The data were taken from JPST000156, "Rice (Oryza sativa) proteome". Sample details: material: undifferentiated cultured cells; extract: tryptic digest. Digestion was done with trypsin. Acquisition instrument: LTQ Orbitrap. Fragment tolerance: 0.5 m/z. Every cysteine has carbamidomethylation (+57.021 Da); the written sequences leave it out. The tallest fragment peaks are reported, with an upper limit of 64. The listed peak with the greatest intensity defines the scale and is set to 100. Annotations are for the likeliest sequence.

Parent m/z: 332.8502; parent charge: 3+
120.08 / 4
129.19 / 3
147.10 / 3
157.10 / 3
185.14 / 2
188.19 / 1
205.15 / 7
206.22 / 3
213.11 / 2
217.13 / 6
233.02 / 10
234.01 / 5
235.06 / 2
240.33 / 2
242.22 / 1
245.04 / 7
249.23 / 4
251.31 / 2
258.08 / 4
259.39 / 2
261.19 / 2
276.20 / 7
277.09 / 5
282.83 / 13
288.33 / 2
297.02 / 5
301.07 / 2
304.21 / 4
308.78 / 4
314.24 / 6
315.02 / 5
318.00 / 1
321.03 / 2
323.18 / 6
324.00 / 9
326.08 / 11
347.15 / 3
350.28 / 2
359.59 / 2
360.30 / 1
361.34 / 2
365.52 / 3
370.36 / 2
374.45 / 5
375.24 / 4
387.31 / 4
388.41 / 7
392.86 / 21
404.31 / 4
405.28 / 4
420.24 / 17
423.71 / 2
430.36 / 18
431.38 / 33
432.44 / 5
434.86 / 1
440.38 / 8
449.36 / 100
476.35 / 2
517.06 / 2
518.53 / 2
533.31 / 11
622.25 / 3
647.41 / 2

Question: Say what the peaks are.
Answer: 147.10: y1 +K, 276.20: y2 +E, 405.28: y3 +E, 324.00: y5 2+ +EI, 392.86: y6 2+ +H, 449.36: y7 2+ +L, 213.11: b2 +VL, 440.38: y7-H2O 2+, 185.14: a2

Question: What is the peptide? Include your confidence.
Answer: VLHEIEEK - 0.99

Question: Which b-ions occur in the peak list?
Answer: b2.